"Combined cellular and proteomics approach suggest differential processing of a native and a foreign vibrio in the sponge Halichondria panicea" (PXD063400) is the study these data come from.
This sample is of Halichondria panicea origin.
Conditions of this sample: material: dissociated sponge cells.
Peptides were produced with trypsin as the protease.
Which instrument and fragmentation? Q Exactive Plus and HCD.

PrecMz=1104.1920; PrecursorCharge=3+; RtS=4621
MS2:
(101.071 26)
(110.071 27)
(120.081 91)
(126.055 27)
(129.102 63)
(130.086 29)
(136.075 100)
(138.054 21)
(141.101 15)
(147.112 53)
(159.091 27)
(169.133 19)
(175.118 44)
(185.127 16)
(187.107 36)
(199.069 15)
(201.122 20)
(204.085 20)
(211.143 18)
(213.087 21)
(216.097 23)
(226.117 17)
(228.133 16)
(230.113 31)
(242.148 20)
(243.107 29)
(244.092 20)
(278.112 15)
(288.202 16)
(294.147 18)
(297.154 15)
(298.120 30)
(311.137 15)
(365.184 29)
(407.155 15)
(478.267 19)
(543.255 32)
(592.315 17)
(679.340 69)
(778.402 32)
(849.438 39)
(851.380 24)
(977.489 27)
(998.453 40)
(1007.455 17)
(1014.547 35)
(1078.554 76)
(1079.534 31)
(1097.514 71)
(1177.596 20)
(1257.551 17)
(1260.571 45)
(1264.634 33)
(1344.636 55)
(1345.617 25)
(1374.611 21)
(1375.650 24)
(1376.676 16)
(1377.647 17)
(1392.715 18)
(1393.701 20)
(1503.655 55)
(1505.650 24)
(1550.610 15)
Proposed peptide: VDAQNHWFVYNEPMSVQSVTQAVSNLAM(+15.99)K via the M+1 peak
ID confidence: high, 90%
Next best: VDAQNHWFVYNEPMSVQ(+0.98)SVTQAVSNLAM(+15.99)K (very low, 10%)
The extra dalton could be deamidation or an isotope peak.
Formula: C145H221N39O46S2
Theoretical neutral mass: 3308.5594 Da
Explained intensity: 70%
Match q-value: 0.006
Order taken from the database: V1-W7, P13-V16, S18-V19
Peak labels under the best match: 101.071 is imm. Q | 110.071 is imm. H | 120.081 is imm. F | 129.102 is y1-H2O | 130.086 is y1-NH3 | 136.075 is imm. Y | 147.112 is y1 | 159.091 is imm. W | 185.127 is int. LA | 187.107 is a2 | 201.122 is int. VT | 216.097 is int. QS | 228.133 is int. VQ | 230.113 is int. TQ | 243.107 is int. QN | 244.092 is int. NE | 278.112 is int. YN | 294.147 is y2 | 365.184 is y3 | 407.155 is int. YNE | 478.267 is y4 | 543.255 is int. PMSVQ | 592.315 is y5 | 679.340 is y6 | 778.402 is y7 | 849.438 is y8 | 851.380 is b7 | 977.489 is y9 | 998.453 is b8 | 1014.547 is y10-CH4SO | 1078.554 is y10 | 1097.514 is b9 | 1257.551 is b22-H2O^2 | 1260.571 is b10 | 1264.634 is y12 | 1374.611 is b11 | 1392.715 is y13 | 1503.655 is b12